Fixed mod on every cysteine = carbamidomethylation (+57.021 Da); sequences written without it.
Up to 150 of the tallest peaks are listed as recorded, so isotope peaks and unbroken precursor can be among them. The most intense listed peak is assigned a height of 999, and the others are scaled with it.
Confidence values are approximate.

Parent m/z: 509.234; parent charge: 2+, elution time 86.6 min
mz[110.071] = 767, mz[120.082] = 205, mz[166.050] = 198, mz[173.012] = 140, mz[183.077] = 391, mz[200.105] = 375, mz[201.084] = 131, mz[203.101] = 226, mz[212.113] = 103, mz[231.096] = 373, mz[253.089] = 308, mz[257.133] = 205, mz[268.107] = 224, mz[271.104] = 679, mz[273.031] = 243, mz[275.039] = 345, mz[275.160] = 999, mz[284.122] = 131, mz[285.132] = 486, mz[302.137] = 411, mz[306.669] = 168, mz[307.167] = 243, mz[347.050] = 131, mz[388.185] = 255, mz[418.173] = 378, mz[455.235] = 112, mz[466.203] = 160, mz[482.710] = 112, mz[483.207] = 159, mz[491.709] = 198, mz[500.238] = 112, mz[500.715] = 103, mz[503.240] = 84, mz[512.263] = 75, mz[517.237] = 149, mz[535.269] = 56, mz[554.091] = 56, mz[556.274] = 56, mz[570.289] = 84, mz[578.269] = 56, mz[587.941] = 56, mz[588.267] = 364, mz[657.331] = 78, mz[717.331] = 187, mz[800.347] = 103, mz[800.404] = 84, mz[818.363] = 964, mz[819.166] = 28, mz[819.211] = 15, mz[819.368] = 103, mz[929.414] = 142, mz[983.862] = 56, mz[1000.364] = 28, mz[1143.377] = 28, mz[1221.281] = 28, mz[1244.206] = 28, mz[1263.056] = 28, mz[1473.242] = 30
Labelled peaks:
mz,ion
271.10,y2 +HD
418.17,y3 +F
517.24,y4 +V
588.27,y5 +A
717.33,y6 +E
818.36,y7 +T
200.11,b2 +AQ
253.09,y2-H2O
800.35,y7-H2O
929.41,y8-NH3
183.08,b2-NH3
284.12,b3-NH3
500.24,prec-H2O(2+)
500.72,prec-NH3(2+)
231.10,internal TE
285.13,internal FH
302.14,internal TEA
110.07,imm. H
120.08,imm. F
819.37,y7+i
Top hit: AQTEAVFHD (prob. 99%)
PTMs: none
Formula: C44H64N12O16
Intensity explained: 56%
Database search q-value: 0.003
Neutral mass: 1016.453 Da
Cleavage: one end was not made by the enzyme

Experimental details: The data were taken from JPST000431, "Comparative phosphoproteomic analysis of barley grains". Conditions of this sample: organism: Hordeum vulgare; material: seed embryo; extract: phosphopeptide enrichment (HAMMOC). Peptides were produced with trypsin as the protease. Instrument used: TripleTOF 5600.